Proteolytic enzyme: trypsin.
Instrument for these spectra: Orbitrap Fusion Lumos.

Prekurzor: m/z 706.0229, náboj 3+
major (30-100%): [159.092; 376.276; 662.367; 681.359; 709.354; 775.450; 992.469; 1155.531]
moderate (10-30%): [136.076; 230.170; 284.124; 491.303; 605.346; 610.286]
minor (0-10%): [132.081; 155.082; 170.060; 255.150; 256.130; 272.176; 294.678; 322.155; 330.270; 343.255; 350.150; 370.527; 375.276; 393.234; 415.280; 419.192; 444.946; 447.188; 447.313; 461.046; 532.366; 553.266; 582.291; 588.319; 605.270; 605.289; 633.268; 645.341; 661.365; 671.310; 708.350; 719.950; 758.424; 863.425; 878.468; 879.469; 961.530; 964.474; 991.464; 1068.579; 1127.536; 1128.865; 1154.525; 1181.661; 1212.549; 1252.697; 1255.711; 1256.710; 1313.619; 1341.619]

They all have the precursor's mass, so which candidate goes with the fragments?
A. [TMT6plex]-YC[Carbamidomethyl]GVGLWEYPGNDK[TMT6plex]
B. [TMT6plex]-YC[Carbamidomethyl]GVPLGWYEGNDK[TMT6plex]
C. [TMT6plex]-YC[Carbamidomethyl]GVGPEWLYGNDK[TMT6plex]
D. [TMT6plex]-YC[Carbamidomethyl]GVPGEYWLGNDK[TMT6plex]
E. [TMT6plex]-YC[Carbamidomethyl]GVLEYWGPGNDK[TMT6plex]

The answer is [TMT6plex]-YC[Carbamidomethyl]GVPGEYWLGNDK[TMT6plex], option D. Matched fragment ions of the b and y series: 9 for A, 8 for B, 10 for C, 14 for D and 8 for E.

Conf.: 99%
Ions assigned: 136.076 imm Y, 155.082 internal PG, 159.092 imm W, 230.170 cleaved tag, 284.124 internal PGE, 322.155 internal YW-CO, 350.150 internal YW, 376.276 y1+, 393.234 b1+, 447.188 internal PGEY, 491.303 y2+, 553.266 b2+, 582.291 a3+, 588.319 y3-NH3+, 605.346 y3+, 610.286 b3+, 633.268 internal PGEYW, 645.341 y4-NH3+, 662.367 y4+, 681.359 a4+, 709.354 b4+, 758.424 y5-NH3+, 775.450 y5+, 863.425 b6+, 961.530 y6+, 964.474 a7+, 992.469 b7+, 1127.536 a8+, 1155.531 b8+, 1313.619 a9+, 1341.619 b9+